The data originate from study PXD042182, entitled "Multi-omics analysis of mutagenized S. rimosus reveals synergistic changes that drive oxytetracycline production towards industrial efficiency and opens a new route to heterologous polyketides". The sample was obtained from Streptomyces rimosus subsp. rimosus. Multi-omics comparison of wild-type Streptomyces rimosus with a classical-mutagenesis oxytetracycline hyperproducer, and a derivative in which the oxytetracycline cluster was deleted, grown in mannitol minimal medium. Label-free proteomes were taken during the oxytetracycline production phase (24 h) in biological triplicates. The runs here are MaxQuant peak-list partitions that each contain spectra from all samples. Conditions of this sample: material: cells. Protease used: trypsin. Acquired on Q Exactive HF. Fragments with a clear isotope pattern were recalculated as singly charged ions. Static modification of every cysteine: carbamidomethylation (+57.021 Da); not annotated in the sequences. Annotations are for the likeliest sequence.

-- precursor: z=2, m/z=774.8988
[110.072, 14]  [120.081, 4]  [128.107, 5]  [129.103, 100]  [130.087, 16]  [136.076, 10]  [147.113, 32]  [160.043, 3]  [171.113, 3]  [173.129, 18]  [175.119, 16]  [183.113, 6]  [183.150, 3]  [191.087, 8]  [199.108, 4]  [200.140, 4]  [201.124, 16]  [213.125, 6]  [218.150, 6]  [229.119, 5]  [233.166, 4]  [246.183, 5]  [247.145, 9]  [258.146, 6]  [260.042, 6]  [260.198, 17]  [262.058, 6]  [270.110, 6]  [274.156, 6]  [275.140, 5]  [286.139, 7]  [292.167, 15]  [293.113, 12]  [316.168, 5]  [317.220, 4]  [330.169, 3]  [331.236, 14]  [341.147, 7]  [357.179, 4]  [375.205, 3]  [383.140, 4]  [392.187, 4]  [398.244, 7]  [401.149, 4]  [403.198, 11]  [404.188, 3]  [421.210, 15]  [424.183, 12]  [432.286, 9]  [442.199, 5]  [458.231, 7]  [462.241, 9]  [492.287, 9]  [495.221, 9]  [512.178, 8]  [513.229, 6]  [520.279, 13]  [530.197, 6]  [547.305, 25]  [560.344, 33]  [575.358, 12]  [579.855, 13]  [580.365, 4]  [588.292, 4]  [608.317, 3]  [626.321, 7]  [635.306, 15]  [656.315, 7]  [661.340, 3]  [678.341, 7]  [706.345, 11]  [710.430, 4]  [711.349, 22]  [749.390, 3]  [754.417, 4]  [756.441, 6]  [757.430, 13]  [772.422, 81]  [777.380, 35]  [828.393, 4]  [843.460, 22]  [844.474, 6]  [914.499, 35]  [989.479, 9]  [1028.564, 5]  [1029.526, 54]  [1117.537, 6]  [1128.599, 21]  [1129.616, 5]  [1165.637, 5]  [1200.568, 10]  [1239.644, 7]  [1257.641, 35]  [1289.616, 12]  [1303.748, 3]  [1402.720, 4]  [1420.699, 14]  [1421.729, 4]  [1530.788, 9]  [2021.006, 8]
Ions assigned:
m/z 129.103: y1-H2O
m/z 130.087: y1-NH3
m/z 136.076: imm(Y)
m/z 147.113: y1
m/z 201.124: internal-EV-CO
m/z 229.119: internal-EV
m/z 260.198: y2
m/z 270.110: internal-PDG
m/z 274.156: b2-H2O
m/z 275.140: b2-NH3
m/z 286.139: internal-VDA
m/z 292.167: b2
m/z 293.113: internal-YE
m/z 331.236: y3
m/z 341.147: internal-APDG
m/z 357.179: internal-VDAA
m/z 392.187: internal-YEV
m/z 403.198: b3-H2O
m/z 404.188: b3-NH3
m/z 421.210: b3
m/z 432.286: y4
m/z 492.287: a4
m/z 520.279: b4
m/z 560.344: y6
m/z 635.306: b5
m/z 706.345: b6
m/z 749.390: a7
m/z 754.417: y8-H2O
m/z 772.422: y8
m/z 777.380: b7
m/z 843.460: y9
m/z 914.499: y10
m/z 1029.526: y11
m/z 1128.599: y12
m/z 1200.568: b12-H2O
m/z 1257.641: y13
m/z 1289.616: b13
m/z 1420.699: y14
Best hit: KYEVDAAPDGATALK (99%)
PTMs: none | Formula: C68H109N17O24 | Calculated mass: 1547.7831 Da | Error: -0.1 ppm | Share of listed intensity explained: 63% | Protein: KDP operon transcriptional regulatory protein KdpE (kdpE, A0ABY3YXN5) | Position in protein: 25-39 | Protein's organism: Streptomyces rimosus | Observed mass: 1547.783 Da | Stretches of unproven order: P8-D9, G10-A11